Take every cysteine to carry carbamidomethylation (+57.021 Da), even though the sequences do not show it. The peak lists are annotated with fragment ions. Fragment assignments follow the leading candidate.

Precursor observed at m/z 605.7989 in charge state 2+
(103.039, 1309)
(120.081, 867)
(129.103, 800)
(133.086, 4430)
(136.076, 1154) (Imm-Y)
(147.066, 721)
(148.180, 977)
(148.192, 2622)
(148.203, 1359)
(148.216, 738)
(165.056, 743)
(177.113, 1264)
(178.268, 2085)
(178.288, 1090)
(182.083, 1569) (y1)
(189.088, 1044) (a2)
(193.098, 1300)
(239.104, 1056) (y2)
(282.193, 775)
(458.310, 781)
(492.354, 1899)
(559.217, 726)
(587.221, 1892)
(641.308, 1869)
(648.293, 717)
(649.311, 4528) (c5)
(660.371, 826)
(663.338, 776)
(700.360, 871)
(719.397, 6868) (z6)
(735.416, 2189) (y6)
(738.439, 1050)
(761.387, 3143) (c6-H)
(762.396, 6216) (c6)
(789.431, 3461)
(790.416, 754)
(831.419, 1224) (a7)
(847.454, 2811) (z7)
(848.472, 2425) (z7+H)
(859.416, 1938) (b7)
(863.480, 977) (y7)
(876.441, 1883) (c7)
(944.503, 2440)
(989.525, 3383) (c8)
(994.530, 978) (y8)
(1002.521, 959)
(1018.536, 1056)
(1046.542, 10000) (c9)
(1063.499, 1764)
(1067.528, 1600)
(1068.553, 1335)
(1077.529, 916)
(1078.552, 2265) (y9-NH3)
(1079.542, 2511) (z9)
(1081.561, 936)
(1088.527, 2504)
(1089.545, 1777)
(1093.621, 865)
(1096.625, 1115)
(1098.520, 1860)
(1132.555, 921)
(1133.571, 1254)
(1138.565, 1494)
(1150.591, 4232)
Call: DTMQRLNIGY - 99%
Monoisotopic mass: 1209.5812 Da
Precursor mass error: +1.7 ppm
From protein: Dual specificity protein phosphatase 10 (DUSP10, Q9Y6W6)
Position in protein: 341-350
Protein's organism: Homo sapiens

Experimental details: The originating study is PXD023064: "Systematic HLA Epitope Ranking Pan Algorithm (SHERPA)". Taxonomy: Homo sapiens. Note that the peptides were measured with no protease digestion. Instrument used: Orbitrap Fusion Lumos. Fragmentation used: EThcD.